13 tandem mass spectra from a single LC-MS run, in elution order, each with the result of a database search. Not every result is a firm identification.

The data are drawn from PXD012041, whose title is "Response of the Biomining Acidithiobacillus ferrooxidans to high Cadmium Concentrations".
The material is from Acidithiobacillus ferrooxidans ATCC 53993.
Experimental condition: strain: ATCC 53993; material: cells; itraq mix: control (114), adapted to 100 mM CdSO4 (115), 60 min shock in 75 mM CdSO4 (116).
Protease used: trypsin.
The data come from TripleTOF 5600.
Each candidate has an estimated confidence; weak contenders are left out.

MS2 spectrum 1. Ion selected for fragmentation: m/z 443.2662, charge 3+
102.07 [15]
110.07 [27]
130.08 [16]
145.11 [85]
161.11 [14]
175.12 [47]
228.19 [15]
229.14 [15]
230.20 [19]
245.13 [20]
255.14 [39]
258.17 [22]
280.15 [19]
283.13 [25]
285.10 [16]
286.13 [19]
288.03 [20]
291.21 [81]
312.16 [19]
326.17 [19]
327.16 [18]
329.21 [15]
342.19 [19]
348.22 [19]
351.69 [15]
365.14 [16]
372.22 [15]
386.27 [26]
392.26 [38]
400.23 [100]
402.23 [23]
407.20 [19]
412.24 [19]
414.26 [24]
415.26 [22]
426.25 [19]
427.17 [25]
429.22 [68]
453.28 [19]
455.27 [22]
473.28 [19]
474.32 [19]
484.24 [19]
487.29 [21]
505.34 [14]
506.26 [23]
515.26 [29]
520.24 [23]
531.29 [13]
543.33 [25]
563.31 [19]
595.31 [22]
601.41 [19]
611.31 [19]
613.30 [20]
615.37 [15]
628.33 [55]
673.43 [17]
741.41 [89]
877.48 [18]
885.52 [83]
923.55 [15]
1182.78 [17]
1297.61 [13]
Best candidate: not identified

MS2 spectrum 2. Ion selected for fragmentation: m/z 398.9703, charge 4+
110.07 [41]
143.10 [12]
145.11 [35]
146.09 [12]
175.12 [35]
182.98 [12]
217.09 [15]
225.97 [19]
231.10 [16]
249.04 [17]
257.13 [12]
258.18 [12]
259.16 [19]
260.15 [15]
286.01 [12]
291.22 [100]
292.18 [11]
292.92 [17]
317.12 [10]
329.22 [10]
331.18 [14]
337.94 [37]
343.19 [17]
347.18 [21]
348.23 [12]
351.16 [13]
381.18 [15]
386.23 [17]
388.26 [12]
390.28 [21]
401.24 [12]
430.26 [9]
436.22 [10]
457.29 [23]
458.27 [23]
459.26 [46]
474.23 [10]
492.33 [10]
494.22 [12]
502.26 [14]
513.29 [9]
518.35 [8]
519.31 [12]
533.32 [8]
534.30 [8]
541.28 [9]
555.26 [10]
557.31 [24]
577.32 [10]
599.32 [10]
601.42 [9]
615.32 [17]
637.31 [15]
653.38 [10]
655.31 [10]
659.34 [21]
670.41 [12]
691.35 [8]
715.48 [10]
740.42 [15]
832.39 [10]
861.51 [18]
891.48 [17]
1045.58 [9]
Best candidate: no confident match

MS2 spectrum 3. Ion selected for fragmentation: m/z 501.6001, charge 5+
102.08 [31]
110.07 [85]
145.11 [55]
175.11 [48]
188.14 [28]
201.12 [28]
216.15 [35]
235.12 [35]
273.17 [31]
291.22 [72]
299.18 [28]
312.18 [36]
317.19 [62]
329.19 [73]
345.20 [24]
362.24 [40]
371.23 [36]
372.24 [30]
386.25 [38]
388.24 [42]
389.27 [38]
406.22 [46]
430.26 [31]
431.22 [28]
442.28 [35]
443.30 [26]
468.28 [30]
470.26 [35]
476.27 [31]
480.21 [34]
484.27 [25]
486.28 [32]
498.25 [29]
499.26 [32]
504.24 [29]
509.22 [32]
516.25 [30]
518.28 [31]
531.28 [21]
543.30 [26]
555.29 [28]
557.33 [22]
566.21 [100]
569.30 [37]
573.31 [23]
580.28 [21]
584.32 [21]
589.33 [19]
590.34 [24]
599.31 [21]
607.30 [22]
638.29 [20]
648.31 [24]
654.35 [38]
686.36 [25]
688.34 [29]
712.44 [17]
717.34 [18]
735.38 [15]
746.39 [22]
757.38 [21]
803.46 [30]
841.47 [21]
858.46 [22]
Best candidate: not identified

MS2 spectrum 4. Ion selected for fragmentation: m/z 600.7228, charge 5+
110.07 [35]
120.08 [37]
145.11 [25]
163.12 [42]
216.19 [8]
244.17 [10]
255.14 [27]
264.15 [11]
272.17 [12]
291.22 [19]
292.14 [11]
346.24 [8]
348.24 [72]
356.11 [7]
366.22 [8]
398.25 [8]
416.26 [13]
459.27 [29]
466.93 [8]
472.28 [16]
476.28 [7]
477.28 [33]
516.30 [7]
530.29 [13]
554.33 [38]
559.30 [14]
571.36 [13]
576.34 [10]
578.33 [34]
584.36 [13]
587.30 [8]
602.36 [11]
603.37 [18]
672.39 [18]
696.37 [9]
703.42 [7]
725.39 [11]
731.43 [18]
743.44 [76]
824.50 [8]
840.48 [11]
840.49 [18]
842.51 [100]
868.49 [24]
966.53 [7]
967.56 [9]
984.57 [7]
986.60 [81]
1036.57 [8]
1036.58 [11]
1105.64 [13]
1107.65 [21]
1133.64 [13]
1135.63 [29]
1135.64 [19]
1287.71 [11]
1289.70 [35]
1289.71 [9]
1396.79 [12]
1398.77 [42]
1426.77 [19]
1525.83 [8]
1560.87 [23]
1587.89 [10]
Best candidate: no confident match

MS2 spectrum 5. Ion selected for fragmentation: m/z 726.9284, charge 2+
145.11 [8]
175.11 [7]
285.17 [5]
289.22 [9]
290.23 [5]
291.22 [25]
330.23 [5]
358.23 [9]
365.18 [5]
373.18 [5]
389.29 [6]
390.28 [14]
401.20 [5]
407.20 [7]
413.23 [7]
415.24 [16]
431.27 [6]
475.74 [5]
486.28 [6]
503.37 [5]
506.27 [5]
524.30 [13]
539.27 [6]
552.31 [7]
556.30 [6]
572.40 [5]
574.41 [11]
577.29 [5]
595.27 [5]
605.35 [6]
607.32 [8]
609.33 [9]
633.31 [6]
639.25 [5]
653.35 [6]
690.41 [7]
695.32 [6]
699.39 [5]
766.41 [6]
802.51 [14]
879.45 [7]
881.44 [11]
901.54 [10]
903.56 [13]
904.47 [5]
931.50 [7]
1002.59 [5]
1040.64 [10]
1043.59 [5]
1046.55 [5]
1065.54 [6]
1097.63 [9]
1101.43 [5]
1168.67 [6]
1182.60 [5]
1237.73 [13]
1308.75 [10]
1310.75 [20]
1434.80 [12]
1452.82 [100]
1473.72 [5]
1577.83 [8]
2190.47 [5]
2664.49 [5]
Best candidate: unknown

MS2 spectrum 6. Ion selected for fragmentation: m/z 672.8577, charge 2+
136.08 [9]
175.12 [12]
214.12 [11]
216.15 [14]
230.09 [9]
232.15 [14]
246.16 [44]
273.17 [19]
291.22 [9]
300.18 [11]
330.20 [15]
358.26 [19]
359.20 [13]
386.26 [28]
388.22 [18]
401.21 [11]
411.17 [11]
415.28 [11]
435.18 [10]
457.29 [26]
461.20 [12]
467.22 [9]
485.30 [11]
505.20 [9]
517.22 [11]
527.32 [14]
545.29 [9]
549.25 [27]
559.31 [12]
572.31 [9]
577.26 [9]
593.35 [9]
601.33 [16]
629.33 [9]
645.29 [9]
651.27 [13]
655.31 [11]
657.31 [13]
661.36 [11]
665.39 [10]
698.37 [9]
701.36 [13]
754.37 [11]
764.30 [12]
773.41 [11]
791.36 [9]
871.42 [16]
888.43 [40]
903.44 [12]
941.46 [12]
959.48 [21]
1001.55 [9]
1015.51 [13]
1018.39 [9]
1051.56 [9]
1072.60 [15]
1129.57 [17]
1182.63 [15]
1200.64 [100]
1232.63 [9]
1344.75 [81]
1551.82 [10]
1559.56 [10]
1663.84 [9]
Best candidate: [iTRAQ4plex]-AGIAPIEMGEGR
How sure: probable, 90%
Ions assigned:
- y1, 175.12
- b1, 216.15
- b2, 273.17
- a3, 358.26
- b3, 386.26
- b4, 457.29
- y5, 549.25
- y7, 791.36
- y8, 888.43
- y9-H2O, 941.46
- y9, 959.48
- y11, 1129.57

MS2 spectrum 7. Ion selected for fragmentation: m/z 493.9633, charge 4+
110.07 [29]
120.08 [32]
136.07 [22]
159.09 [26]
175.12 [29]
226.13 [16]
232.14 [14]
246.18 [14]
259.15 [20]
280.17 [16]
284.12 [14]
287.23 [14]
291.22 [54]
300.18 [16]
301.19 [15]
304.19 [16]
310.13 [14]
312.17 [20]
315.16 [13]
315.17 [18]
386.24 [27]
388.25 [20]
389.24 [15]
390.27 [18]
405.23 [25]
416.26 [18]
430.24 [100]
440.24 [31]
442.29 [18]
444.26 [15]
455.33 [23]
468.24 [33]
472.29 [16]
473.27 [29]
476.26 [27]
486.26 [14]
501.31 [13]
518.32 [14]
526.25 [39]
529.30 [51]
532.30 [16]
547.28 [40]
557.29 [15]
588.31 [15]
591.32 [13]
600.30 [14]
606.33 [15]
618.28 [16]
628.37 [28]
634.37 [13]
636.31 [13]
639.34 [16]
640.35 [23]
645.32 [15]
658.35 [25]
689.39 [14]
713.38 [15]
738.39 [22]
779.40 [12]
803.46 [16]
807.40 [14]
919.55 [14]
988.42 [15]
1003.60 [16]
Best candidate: no confident match

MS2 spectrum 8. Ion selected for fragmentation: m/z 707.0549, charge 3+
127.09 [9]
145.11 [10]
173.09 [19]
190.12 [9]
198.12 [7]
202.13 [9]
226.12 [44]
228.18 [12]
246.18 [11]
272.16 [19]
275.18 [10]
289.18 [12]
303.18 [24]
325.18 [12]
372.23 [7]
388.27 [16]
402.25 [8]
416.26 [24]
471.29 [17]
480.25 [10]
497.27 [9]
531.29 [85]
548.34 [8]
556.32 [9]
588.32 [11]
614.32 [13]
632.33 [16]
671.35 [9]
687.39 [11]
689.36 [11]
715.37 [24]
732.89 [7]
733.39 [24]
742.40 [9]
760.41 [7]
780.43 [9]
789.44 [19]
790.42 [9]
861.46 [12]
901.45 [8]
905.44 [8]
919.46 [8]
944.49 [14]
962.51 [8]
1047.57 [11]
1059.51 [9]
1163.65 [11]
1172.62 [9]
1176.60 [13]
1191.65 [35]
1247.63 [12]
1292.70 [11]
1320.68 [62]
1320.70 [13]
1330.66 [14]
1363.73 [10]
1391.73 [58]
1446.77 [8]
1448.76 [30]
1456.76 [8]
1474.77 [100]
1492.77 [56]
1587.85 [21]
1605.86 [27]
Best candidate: not identified

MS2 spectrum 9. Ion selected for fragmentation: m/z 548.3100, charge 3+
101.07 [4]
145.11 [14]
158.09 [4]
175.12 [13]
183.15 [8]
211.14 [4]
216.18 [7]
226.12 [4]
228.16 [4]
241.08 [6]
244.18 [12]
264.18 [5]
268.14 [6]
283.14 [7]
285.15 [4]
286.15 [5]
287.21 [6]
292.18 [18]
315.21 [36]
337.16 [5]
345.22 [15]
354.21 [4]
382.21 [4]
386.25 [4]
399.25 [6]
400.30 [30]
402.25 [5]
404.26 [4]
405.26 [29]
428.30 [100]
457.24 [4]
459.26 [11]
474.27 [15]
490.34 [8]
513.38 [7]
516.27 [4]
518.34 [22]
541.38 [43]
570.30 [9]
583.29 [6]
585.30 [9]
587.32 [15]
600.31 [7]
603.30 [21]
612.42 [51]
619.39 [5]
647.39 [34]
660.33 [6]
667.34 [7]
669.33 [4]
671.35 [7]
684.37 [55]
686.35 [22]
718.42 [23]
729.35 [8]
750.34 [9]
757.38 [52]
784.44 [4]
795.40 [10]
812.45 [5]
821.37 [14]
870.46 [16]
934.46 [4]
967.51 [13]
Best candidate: [iTRAQ4plex]-FLIEALQPQGVQR
How sure: confident, 99%
Ions assigned:
- immonium Q, 101.07
- intact tag, 145.11
- y1-NH3, 158.09
- y1, 175.12
- a1, 264.18
- internal PQG, 283.14
- internal QGV, 285.15
- y2-NH3, 286.15
- b1, 292.18
- internal PQGV, 382.21
- y3, 402.25
- b2, 405.26
- y4, 459.26
- b3, 518.34
- y5-NH3, 570.30
- y5, 587.32
- a4, 619.39
- b4, 647.39
- y6, 684.37
- b5, 718.42
- y7-NH3, 795.40
- y7, 812.45
Probable second peptide in the scan: [iTRAQ4plex]-VALIAPIAM[Oxidation]EEGLR (3+), giving b2 315.21, y3 345.22, b3 428.30, y4 474.27, b4 541.38, y5 603.30, b5 612.42, y6 750.34, y8 934.46

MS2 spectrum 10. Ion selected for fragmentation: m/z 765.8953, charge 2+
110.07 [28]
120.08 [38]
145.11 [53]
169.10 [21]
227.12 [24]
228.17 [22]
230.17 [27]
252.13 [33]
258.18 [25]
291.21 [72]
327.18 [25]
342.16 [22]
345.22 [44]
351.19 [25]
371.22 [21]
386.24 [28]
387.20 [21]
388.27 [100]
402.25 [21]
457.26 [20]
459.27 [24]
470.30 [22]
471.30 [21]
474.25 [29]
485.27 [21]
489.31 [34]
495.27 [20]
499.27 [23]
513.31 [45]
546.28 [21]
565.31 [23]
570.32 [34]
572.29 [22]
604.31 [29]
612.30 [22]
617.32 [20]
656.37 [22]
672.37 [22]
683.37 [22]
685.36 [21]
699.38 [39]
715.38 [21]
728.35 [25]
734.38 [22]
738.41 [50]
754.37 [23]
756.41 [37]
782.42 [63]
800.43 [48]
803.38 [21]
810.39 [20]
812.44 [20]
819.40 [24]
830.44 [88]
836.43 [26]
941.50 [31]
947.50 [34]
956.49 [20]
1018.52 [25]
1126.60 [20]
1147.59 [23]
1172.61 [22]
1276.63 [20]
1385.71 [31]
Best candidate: unknown

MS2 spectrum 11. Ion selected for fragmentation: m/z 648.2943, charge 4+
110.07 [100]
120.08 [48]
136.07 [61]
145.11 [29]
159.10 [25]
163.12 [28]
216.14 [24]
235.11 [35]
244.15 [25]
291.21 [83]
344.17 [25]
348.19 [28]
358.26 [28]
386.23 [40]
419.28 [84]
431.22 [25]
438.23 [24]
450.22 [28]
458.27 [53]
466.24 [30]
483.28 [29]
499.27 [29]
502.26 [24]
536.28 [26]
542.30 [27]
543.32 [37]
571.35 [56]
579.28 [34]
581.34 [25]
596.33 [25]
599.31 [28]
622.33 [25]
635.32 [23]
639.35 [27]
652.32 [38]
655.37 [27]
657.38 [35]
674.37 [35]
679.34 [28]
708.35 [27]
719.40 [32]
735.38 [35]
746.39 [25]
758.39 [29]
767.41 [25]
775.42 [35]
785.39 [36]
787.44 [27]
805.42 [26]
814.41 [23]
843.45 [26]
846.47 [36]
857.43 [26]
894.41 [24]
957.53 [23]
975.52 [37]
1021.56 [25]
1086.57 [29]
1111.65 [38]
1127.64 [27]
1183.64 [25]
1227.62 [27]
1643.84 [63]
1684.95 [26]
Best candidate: not identified

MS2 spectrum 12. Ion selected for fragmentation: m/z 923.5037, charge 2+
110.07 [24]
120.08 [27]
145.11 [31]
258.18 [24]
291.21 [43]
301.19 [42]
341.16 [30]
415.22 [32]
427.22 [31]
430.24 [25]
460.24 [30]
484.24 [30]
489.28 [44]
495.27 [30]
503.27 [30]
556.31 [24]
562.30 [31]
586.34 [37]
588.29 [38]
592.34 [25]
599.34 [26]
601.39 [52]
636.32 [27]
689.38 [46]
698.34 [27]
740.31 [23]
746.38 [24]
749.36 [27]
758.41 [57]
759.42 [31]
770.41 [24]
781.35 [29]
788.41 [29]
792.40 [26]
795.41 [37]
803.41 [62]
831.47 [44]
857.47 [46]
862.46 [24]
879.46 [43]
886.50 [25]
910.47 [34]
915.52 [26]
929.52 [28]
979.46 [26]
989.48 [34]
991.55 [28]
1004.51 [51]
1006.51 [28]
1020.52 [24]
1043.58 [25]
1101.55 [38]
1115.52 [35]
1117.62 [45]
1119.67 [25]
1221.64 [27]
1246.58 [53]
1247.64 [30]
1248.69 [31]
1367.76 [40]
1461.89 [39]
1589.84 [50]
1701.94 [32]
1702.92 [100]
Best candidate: none found

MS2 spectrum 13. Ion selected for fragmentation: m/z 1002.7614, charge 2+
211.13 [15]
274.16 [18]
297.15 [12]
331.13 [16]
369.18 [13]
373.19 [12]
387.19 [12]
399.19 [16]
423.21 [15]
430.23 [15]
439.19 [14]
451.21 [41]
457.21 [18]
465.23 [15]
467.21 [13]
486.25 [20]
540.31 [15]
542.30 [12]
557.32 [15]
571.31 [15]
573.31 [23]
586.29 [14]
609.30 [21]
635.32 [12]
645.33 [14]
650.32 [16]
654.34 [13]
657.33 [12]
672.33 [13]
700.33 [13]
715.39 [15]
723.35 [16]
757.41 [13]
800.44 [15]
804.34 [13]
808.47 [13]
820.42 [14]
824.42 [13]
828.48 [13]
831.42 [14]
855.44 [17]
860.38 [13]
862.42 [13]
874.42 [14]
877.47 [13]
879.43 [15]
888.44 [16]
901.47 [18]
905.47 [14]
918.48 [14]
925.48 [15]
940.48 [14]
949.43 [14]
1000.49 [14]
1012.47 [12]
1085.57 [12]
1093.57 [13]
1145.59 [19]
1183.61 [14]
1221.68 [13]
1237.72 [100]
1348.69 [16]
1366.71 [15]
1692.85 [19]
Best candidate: not identified